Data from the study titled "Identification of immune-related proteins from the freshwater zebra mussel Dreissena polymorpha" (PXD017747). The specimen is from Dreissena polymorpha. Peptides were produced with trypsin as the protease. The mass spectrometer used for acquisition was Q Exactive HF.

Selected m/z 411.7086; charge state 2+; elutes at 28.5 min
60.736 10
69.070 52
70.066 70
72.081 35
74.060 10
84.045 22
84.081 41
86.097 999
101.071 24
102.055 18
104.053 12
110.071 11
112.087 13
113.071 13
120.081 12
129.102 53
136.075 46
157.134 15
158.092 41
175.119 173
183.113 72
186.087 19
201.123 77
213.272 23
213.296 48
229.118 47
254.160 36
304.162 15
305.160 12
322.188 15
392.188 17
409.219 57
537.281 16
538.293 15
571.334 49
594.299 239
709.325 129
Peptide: IDGQSFR, very strong, 99%
Modified residues: none | Molecular formula: C35H55N11O12 | Theoretical neutral mass: 821.4032 Da | Intensity explained: 75% | Bond coverage: 6 of 6 | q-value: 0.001 | Neutral mass: 821.403 Da | Residues whose order the peaks leave open: none
Peaks accounted for:
- 86.097: immonium L/I
- 594.299: y5
- 175.119: y1
- 709.325: y6
- 201.123: a2
- 409.219: y3
- 229.118: b2
- 158.092: y1-NH3
- 101.071: immonium Q
- 84.045: immonium Q-NH3
- 186.087: internal GQ
- 392.188: y3-NH3
- 537.281: y4
- 322.188: y2
- 112.087: immonium R-NH3
- 305.160: y2-NH3
- 120.081: immonium F